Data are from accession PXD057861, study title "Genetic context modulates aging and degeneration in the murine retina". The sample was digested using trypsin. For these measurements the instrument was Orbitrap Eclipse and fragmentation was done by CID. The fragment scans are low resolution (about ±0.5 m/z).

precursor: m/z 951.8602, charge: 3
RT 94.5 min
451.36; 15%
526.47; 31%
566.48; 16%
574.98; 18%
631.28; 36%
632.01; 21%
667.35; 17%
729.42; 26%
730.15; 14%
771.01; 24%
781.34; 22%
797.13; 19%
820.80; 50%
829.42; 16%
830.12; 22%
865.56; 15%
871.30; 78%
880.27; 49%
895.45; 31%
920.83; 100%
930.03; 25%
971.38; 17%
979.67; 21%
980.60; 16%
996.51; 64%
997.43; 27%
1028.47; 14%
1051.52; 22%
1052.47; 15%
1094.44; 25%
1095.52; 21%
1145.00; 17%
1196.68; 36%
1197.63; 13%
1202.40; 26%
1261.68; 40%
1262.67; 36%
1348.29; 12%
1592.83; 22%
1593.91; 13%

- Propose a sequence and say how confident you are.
  [TMTpro]-IYFHGEPIPVTVTVTNNTDK[TMTpro]
Match confidence: confident, 99%
Other possibilities: n/a

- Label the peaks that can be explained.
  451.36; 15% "y1+"
526.47; 31% "b6++"
566.48; 16% "unassigned"
574.98; 18% "b7++"
631.28; 36% "b8++"
632.01; 21% "unassigned"
667.35; 17% "y3+"
729.42; 26% "b10++"
730.15; 14% "unassigned"
771.01; 24% "b11-H2O++"
781.34; 22% "y4+"
797.13; 19% "y12++"
820.80; 50% "unassigned"
829.42; 16% "b12++"
830.12; 22% "unassigned"
865.56; 15% "b4+"
871.30; 78% "unassigned"
880.27; 49% "b13++"
895.45; 31% "y5+"
920.83; 100% "unassigned"
930.03; 25% "unassigned"
971.38; 17% "unassigned"
979.67; 21% "unassigned"
980.60; 16% "unassigned"
996.51; 64% "y6+"
997.43; 27% "y6+ M+1"
1028.47; 14% "unassigned"
1051.52; 22% "b6+"
1052.47; 15% "b6+ M+1"
1094.44; 25% "b17++"
1095.52; 21% "y7+"
1145.00; 17% "b18++"
1196.68; 36% "y8+"
1197.63; 13% "y8+ M+1"
1202.40; 26% "b19++"
1261.68; 40% "b8+"
1262.67; 36% "b8+ M+1"
1348.29; 12% "unassigned"
1592.83; 22% "y12+"
1593.91; 13% "y12+ M+1"

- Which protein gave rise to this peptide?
  S-arrestin (Sag, P20443), residues 214 to 233.